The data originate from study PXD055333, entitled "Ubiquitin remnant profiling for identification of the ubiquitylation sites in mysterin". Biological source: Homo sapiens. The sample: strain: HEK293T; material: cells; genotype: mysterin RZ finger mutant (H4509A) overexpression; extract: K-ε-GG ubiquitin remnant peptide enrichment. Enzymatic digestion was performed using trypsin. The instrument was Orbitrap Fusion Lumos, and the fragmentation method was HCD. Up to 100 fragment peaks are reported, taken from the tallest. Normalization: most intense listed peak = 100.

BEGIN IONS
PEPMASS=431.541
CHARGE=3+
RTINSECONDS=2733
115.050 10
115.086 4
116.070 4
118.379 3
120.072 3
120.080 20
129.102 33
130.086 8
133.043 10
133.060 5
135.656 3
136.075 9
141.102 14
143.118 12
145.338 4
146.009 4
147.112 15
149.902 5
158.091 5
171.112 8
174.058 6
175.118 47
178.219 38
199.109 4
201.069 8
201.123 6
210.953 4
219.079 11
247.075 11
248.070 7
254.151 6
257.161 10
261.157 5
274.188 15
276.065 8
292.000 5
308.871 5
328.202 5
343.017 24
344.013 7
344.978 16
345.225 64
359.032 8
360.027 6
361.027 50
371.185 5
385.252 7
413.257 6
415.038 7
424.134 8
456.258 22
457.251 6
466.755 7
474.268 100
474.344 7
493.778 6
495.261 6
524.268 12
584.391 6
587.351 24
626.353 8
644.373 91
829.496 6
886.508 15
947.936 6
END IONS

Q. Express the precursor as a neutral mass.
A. 1291.601 Da, found by subtracting 1.00728 from the m/z and multiplying the difference by 3.

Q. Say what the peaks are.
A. y1 = 175.12, y2 = 274.19, y3 = 345.23, y4 = 474.27, y5 = 587.35, y6 = 644.37, y7 = 886.51, b2 = 247.08, y1-NH3 = 158.09, y2-NH3 = 257.16, y3-NH3 = 328.20, y4-H2O = 456.26, a2 = 219.08, int. GL-CO = 143.12, int. GL = 171.11, int. DC(+57.02)-CO = 248.07, int. DC(+57.02) = 276.07, imm. C(cam) = 133.04

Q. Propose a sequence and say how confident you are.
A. MDC(+57.02)K(+114.04)GLEAVR
Chance of being right: 99%

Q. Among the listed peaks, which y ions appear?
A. y1, y2, y3, y4, y5, y6 and y7.

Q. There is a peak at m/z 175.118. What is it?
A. That peak, m/z 175.118, is y1: the last residue (R), charge 1+.

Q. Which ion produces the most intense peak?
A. m/z 474.268 is y4: the last 4 residues (EAVR), charge 1+.